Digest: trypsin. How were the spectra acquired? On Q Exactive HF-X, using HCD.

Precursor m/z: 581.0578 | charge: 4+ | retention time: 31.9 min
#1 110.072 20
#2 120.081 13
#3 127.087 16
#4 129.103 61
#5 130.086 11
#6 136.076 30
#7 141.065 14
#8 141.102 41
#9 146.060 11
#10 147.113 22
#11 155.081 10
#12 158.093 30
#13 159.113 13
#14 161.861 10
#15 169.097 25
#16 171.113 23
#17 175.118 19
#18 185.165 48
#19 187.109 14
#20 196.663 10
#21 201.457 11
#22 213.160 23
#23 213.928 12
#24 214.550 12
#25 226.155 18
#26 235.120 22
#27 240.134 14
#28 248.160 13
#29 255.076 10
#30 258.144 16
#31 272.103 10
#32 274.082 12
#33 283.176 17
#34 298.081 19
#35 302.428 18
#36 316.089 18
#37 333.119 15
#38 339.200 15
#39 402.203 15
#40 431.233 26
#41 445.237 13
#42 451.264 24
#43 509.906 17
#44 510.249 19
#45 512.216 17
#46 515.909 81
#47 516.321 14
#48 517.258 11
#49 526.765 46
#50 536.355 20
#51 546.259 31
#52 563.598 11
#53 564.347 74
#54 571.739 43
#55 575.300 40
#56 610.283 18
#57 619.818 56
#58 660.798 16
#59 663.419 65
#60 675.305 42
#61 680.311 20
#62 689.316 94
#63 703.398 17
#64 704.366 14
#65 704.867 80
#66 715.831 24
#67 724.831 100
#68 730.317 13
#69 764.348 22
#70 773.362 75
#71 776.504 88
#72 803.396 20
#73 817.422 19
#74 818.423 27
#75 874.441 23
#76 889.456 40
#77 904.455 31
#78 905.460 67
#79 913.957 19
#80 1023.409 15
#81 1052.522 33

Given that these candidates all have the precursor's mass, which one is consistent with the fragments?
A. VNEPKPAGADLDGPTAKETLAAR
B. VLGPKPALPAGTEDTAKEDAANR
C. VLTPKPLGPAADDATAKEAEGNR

B, namely VLGPKPALPAGTEDTAKEDAANR.

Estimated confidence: 0.99
Fragment ions:
158.093  y1-NH3
175.118  y1
185.165  a2
213.160  b2
283.176  internal GPK
339.200  internal LPAG
402.203  y7^2
431.233  y4
515.909  y15^3
546.259  y5
610.283  y11^2
660.798  y12^2
663.419  b7
675.305  y6
680.311  y13-H2O^2
689.316  y13^2
715.831  y14-H2O^2
724.831  y14^2
764.348  y15-H2O^2
773.362  y15^2
776.504  b8
803.396  y7
874.441  y8
913.957  y18^2